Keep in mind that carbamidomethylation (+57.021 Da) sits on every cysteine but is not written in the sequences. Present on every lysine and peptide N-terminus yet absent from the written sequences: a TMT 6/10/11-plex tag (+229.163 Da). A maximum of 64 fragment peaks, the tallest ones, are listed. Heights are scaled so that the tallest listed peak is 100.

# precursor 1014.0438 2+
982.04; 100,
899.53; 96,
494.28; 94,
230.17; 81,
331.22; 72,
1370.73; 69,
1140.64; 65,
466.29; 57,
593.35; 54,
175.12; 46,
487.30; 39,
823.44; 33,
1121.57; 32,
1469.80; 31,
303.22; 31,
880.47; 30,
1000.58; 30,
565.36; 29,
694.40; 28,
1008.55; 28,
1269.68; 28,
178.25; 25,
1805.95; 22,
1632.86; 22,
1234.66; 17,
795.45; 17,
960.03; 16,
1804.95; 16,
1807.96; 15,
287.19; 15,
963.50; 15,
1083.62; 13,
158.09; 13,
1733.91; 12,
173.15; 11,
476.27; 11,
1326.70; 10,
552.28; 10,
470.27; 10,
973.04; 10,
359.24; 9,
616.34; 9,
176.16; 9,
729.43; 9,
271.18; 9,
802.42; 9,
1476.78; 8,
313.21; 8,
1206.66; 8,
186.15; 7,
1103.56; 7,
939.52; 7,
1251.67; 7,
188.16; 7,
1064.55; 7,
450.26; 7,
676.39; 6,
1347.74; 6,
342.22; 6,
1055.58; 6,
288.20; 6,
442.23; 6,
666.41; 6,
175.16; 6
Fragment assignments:
mz,ion
158.09,y1-NH3
175.12,y1
230.17,cleaved tag
271.18,y2-NH3
288.20,y2
303.22,a1
331.22,b1
342.22,y3-NH3
359.24,y3
442.23,int LEQA
466.29,a2
470.27,y4-NH3
476.27,b2-H2O
487.30,y4
494.28,b2
565.36,a3
593.35,b3
616.34,y5
666.41,a4
676.39,b4-H2O
694.40,b4
729.43,y6
795.45,a5
823.44,b5
880.47,b6
899.53,y8
963.50,b7-CH4SO
982.04,p-CH4SO^2
1000.58,y9
1064.55,b8-CH4SO
1083.62,y10-CH4SO
1121.57,b9-CH4SO
1140.64,y11-CH4SO
1234.66,b10-CH4SO
1269.68,y12-CH4SO
1347.74,b11-CH4SO
1370.73,y13-CH4SO
1469.80,y14-CH4SO
1476.78,b12-CH4SO
1632.86,y15-CH4SO
Putative peptide: TYVTEGM[+15.9949]TGLLEQALR, confident
Modifications: oxidation on M7
Mass error: +6.0 ppm
Cleavages seen: 14 of 15
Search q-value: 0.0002
Protein match: Swt1-like HEPN domain-containing protein (Dhaf_0639, B8FV58)
Taxon: Desulfitobacterium hafniense
Precursor neutral mass: 2026.073 Da
Order not fixed by the main ion series: G9-L10

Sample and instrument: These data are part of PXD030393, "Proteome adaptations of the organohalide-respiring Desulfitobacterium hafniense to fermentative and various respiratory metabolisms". Source species: Desulfitobacterium hafniense DCB-2. Proteins were cut into peptides with trypsin. MS instrument: Orbitrap Fusion Lumos | fragmentation: HCD.